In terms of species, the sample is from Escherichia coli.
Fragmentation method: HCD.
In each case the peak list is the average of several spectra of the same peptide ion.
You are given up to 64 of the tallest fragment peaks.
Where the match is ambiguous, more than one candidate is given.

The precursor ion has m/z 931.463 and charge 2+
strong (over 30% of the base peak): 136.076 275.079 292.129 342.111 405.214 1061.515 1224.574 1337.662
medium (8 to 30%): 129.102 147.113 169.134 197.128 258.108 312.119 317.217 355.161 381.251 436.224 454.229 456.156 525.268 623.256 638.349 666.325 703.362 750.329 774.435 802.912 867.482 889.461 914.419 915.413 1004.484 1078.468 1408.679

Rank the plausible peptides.
- ADAPVALYGN[Deamidated]DKDVDAVK | 99%

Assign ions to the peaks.
147.113 [y1], 317.217 [y3], 774.435 [y7], 889.461 [y8], 1004.484 [y9], 1061.515 [y10], 1224.574 [y11], 1337.662 [y12], 1408.679 [y13], 802.912 [y15(2+)], 258.108 [b3], 355.161 [b4], 454.229 [b5], 525.268 [b6], 638.349 [b7], 129.102 [y1-18], 436.224 [b5-18], 169.134 [PV-28 internal], 197.128 [PV internal], 381.251 [PVAL internal], 405.214 [ALYG internal], 136.076 [imm Y]

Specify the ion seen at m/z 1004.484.
m/z 1004.484 = y9; the last 9 residues (NDKDVDAVK), charge 1+.

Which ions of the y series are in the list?
y1, y3, y7, y8, y9, y10, y11, y12, y13 and y15.